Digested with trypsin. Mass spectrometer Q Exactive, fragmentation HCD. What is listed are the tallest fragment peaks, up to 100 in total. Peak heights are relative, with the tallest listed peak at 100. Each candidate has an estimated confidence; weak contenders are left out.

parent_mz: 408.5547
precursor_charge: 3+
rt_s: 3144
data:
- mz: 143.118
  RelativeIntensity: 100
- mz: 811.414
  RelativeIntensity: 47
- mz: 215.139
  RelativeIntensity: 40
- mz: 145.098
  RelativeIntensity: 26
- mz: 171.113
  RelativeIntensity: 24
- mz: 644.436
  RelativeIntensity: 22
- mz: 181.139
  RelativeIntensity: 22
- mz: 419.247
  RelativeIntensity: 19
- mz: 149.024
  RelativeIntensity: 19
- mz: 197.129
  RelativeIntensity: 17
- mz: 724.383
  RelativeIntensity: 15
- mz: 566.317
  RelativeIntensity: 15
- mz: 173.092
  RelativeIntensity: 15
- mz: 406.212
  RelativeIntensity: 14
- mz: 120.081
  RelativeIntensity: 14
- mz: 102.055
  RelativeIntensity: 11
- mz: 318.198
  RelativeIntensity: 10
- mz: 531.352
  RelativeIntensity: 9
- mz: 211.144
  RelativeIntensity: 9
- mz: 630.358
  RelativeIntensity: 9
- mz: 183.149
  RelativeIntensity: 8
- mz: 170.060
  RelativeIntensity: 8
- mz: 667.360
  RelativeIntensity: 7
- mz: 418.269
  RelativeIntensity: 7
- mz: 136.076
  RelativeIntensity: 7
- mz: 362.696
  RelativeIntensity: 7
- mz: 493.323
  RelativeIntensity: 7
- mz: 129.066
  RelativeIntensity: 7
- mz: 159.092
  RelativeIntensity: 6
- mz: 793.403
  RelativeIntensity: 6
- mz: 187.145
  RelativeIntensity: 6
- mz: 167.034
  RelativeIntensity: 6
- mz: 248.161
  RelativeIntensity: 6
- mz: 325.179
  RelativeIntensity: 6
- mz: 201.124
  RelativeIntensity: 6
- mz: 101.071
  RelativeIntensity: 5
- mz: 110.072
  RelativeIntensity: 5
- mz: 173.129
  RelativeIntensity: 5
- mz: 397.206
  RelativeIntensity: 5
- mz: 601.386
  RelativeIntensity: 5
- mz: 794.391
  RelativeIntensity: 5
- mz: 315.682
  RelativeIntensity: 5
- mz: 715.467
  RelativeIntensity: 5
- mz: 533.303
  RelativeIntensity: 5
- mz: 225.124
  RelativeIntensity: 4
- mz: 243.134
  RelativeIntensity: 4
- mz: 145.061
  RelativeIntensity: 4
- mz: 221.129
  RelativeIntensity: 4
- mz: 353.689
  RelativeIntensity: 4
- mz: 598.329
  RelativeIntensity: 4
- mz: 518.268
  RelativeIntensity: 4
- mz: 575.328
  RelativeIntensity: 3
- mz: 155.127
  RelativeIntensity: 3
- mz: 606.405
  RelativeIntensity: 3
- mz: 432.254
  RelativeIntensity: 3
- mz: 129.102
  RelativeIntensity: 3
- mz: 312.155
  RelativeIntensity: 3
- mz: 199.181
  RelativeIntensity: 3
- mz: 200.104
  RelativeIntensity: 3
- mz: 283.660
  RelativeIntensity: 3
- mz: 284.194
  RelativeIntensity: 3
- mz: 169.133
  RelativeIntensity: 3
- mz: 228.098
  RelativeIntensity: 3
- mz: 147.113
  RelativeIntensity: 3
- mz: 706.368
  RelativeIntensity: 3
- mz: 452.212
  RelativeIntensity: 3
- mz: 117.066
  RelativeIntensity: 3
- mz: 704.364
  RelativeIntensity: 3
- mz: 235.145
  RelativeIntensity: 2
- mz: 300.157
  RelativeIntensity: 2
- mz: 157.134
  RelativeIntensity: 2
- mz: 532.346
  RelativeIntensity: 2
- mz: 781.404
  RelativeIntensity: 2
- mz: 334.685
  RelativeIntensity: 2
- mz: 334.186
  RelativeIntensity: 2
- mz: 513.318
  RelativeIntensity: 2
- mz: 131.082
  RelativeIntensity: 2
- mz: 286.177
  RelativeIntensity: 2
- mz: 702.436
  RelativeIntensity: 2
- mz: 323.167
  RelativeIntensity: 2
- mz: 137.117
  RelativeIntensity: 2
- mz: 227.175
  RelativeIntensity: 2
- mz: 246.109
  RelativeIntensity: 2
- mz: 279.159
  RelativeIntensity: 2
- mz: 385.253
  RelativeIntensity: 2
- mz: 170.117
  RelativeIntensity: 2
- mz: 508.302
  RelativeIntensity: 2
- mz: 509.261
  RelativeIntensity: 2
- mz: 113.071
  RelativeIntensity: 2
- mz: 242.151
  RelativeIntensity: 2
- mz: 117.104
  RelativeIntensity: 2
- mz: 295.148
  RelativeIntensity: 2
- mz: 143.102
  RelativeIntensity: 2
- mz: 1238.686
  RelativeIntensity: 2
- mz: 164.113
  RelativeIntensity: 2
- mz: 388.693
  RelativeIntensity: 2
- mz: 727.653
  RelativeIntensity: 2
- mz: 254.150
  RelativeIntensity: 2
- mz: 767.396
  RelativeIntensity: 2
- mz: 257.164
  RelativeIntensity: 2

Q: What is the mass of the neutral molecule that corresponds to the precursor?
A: The value is 1222.642 Da, the product of (m/z − 1.00728) and 3.

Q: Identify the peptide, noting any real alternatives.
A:
1. GLEISGTFTHR[Label:13C(6)]	0.99

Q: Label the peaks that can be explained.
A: 143.12 is a2 | 811.41 is y7 | 215.14 is internal-LE-CO | 171.11 is b2 | 181.14 is y1 | 419.25 is y3 | 724.38 is y6 | 566.32 is y4 | 406.21 is y7^2+ | 120.08 is immonium F | 102.06 is immonium E | 318.20 is y2 | 667.36 is y5 | 362.70 is y6^2+ | 793.40 is y7-H2O | 325.18 is y5-H2O^2+ | 201.12 is y3-H2O^2+ | 110.07 is immonium H | 397.21 is y7-H2O^2+ | 794.39 is y7-NH3 | 225.12 is internal-LE-H2O | 243.13 is internal-LE | 145.06 is internal-SG | 353.69 is y6-H2O^2+ | 518.27 is y9-H2O^2+ | 283.66 is y4^2+ | 228.10 is internal-SGT-H2O | 706.37 is y6-H2O | 117.07 is internal-SG-CO | 300.16 is b3 | 334.19 is y5^2+ | 246.11 is internal-SGT | 164.11 is y1-NH3

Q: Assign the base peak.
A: mz=143.118; ion=a2; description=the first 2 residues (GL), charge 1+, minus CO

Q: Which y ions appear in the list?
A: y1, y2, y3, y4, y5, y6 and y7.